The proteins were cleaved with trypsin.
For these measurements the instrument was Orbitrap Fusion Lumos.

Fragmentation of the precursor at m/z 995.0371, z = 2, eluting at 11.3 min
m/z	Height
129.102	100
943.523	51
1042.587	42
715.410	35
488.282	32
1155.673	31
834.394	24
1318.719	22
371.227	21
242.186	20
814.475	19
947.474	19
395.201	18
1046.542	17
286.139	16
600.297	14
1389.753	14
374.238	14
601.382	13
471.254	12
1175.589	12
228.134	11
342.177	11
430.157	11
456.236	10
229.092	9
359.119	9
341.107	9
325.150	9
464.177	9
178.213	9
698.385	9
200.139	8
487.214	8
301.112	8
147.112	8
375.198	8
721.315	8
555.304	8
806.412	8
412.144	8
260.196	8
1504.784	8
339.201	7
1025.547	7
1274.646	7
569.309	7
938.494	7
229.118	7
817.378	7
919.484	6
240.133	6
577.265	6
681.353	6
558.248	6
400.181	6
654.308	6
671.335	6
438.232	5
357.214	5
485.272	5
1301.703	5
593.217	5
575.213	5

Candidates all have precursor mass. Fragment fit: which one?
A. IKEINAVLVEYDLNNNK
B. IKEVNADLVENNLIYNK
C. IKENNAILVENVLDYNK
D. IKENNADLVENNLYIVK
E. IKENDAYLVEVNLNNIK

The answer is E.

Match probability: 99%
Peak labels: 147.112 y1, 260.196 y2, 374.238 y3, 488.282 y4, 715.410 y6, 814.475 y7, 943.523 y8, 1042.587 y9, 1155.673 y10, 1318.719 y11, 1389.753 y12, 1504.784 y13, 938.494 y16 2+, 242.186 b2, 371.227 b3, 485.272 b4, 600.297 b5, 671.335 b6, 834.394 b7, 947.474 b8, 1046.542 b9, 1175.589 b10, 1274.646 b11, 129.102 y1-H2O, 357.214 y3-NH3, 471.254 y4-NH3, 698.385 y6-NH3, 1025.547 y9-NH3, 1301.703 y11-NH3, 654.308 b6-NH3, 817.378 b7-NH3, 919.484 a8, 200.139 internal NL-CO, 228.134 internal NL, 229.092 internal NN, 229.118 internal VE, 301.112 internal NDA, 341.107 internal END-H2O, 342.177 internal NLN, 359.119 internal END, 430.157 internal ENDA, 464.177 internal NDAY, 487.214 internal KEND